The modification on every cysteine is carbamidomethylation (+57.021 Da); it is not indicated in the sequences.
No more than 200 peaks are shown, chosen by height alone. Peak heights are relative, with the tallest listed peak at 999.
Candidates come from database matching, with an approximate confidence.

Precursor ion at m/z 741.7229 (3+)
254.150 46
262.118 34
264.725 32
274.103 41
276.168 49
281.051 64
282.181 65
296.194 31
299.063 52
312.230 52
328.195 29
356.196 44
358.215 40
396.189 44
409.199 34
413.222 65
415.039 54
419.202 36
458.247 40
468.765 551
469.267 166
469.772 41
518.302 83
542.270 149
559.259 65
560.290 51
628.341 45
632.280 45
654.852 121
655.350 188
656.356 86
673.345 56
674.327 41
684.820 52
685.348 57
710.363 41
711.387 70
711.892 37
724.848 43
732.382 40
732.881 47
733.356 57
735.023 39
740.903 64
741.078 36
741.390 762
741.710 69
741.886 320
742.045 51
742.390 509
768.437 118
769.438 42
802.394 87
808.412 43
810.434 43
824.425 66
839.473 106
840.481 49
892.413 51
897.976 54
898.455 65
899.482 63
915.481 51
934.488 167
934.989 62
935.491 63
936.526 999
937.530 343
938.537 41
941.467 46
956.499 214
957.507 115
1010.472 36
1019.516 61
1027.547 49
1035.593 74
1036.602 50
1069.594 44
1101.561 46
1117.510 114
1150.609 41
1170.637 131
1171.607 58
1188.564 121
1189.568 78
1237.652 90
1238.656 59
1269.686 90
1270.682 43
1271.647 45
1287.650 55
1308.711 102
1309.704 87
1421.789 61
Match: GLGQGQNFLASDVPALLEHTR (99%)
PTMs: none
Elemental formula: C97H155N29O31
Calculated monoisotopic mass: 2222.1444 Da
Error: +1.1 ppm
Matched intensity: 52%
Neutral mass: 2222.147 Da
Residues whose order the peaks leave open: G1-Q4, Q6-F8, E18-H19, T20-R21
Ion assignments: y2 276.168, y4 542.270, y5 655.350, y6 768.437, y7 839.473, y8 936.526, y8++ 468.765, y9 1035.593, y9++ 518.302, y10 1150.609, y11 1237.652, y12 1308.711, y12++ 654.852, y13 1421.789, y13++ 711.387, y17++ 934.488, b4 356.196, b5 413.222, b8 802.394, b9 915.481, b12 1188.564, b13 1287.650, b5-NH3 396.189, b9-NH3 898.455, internal NF 262.118, internal ASD 274.103, internal PAL 282.181, y8++ isotope 469.267, y8++ 2nd isotope 469.772, y5 isotope 656.356, y13++ isotope 711.892, y6 isotope 769.438, y7 isotope 840.481, y17++ isotope 934.989, y17++ 2nd isotope 935.491, y8 isotope 937.530, y8 2nd isotope 938.537, y9 isotope 1036.602, b12 isotope 1189.568, y11 isotope 1238.656, y12 isotope 1309.704

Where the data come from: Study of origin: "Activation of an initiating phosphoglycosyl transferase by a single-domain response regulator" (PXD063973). Species sampled: Myxococcus xanthus DK 1622. The digest was prepared with trypsin. Fragmentation was carried out by HCD, with Orbitrap Exploris 480 as the instrument.